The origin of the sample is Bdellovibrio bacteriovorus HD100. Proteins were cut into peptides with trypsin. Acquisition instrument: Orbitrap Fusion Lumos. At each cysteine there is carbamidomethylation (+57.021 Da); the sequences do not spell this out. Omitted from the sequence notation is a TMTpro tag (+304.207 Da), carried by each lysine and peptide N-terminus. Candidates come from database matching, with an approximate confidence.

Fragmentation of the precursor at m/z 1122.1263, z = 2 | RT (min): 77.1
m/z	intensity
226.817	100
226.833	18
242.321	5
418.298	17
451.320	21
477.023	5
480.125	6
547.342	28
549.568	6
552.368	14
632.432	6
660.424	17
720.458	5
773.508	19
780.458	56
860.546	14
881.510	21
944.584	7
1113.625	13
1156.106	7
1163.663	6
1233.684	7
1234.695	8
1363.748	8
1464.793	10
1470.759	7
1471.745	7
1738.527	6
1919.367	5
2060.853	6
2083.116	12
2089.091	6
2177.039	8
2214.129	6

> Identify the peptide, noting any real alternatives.
LEILSTSNAETPMTK
Chance of being right: 99%

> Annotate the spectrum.
418.298 b1, 451.320 y1, 547.342 b2, 552.368 y2, 632.432 a3, 660.424 b3, 773.508 b4, 780.458 y4, 860.546 b5, 881.510 y5, 1113.625 precursor-NH3^2+, 1233.684 b9, 1234.695 b9 13C, 1470.759 y11

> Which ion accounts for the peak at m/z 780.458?
At m/z 780.458: y4, corresponding to the last 4 residues (PMTK), charge 1+.

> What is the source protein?
Superoxide dismutase (B9G79_07175, A0A1Z3N7C8), residues 134 to 148.

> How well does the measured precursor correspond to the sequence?
The error is +0.2 ppm relative to the theoretical m/z of 1122.1261.

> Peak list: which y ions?
y1, y2, y4, y5 and y11.